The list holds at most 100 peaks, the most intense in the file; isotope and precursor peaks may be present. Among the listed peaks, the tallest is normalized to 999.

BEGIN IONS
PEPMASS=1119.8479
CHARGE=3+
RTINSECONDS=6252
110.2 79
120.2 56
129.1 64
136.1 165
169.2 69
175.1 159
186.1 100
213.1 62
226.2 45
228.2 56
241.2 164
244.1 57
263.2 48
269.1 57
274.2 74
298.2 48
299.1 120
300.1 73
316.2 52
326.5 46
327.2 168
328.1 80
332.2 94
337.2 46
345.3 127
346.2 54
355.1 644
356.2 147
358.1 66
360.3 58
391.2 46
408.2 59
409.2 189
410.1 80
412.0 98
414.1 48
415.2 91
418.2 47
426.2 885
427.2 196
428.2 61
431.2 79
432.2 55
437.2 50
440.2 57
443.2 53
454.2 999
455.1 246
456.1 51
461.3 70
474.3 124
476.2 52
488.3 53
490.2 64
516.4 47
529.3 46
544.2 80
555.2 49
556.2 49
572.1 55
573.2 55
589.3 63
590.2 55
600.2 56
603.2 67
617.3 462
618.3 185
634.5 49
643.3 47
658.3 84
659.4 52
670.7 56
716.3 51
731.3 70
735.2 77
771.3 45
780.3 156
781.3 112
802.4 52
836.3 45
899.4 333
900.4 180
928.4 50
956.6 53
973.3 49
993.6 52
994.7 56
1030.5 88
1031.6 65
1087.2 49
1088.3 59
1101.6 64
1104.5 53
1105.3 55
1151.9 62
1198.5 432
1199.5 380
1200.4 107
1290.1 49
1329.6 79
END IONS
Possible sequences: {"[Gln->pyro-Glu]-QENVYYYITTLNENYHMPAMPAGAEEGIR": "99%"}
Monoisotopic mass: 3356.5118 Da | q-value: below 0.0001 | Order taken from the database: Q1-E2, Y7-H16, G23-A24, G27-I28
Matched peaks:
| m/z | ion |
|---|---|
| 454.2 | b4 |
| 426.2 | a4 |
| 355.1 | b3 |
| 617.3 | b5 |
| 1198.5 | y12 |
| 1199.5 | y12 iso1 |
| 899.4 | y9 |
| 455.1 | b4 iso1 |
| 618.3 | b5 iso1 |
| 900.4 | y9 iso1 |
| 327.2 | a3 |
| 136.1 | Imm-Y |
| 241.2 | b2 |
| 175.1 | y1 |
| 780.3 | b6 |
| 356.2 | b3 iso1 |
| 345.3 | y3 |
| 474.3 | y4 |
| 1030.5 | y10 |
| 110.2 | Imm-H |
| 1329.6 | y13 |
| 731.3 | y7 |
| 603.2 | y5 |
| 1031.6 | y10 iso1 |
| 1101.6 | y11 |
| 213.1 | a2 |
| 802.4 | y8 |
| 437.2 | b4-NH3 |

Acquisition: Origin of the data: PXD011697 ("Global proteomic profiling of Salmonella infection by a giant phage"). Sample species: Salmonella phage SPN3US. Conditions of this sample: material: cells; medium: M9CA medium with glucose. Digestion enzyme: trypsin. Tandem mass spectra were obtained on Orbitrap Fusion Lumos. Fragment masses are of low resolution, good to about 0.5 m/z.